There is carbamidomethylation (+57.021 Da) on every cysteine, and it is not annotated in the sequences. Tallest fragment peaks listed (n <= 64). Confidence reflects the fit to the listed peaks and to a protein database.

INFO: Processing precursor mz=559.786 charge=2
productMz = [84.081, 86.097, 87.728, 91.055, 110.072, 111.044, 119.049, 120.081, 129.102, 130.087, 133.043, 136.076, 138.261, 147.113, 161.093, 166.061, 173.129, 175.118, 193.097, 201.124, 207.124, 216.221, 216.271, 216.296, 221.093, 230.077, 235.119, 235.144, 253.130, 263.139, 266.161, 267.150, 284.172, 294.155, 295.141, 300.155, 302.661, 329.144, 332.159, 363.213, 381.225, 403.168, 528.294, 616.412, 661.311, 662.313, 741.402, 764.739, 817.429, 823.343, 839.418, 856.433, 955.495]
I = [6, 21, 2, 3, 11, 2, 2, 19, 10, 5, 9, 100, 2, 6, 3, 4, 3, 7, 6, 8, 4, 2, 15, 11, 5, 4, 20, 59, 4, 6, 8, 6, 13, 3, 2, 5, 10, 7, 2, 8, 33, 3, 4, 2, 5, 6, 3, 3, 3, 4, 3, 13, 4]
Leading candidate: YVDNVFPHK
Confidence: high
Formula: C53H75N13O14 | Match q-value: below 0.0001 | Neutral mass: 1117.557 Da | Order not fixed by the main ion series: N4-V5
Fragment matches: 84.081 K-NH3 immonium; 110.072 H immonium; 120.081 F immonium; 129.102 y1-H2O; 130.087 y1-NH3; 136.076 Y immonium; 147.113 y1; 207.124 int PH-CO; 230.077 int DN; 235.119 int PH; 235.144 a2; 263.139 b2; 266.161 y2-H2O; 284.172 y2; 329.144 int VDN; 363.213 y3-H2O; 381.225 y3; 528.294 y4; 741.402 y6; 856.433 y7; 955.495 y8

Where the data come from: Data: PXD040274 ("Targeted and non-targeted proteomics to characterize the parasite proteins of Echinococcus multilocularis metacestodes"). Taxon: Echinococcus multilocularis. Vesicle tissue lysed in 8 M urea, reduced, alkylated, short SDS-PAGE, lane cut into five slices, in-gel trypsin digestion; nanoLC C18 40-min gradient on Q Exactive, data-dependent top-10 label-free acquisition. The sample: material: metacestode vesicle tissue; method: nanoLC C18, Q Exactive, data-dependent label-free. Proteolysis was carried out with trypsin. For these spectra the fragmentation method was HCD.